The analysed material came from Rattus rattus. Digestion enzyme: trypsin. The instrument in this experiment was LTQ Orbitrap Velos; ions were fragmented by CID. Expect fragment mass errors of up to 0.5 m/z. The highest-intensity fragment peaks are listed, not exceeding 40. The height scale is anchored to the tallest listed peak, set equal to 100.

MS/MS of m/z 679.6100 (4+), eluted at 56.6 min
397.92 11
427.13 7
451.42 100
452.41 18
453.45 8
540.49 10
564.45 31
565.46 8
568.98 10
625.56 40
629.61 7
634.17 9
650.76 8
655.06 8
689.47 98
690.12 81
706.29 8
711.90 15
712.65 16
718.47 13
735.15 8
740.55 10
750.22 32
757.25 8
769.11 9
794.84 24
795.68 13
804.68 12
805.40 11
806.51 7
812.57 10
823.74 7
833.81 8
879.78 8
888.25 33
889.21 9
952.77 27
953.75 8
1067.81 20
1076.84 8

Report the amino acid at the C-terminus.
Lysine, K.

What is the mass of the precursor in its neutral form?
By the relation M = (m/z − 1.00728) × 4, M is 2714.411 Da.

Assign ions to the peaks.
427.13 → b(4)++
451.42 → y(1)
452.41 → y(1) M+1
540.49 → b(6)++
564.45 → y(2)
565.46 → y(2) M+1
568.98 → b(7)++
625.56 → b(8)++
689.47 → b(9)++
794.84 → b(11)++
812.57 → y(4)
823.74 → b(12)++
888.25 → b(13)++
952.77 → b(14)++
1067.81 → b(16)-H2O++
1076.84 → b(16)++

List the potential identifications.
(itraq8)-DRFEVQGLQPNGEEM(ox)TLK(itraq8) (confidence 0.99)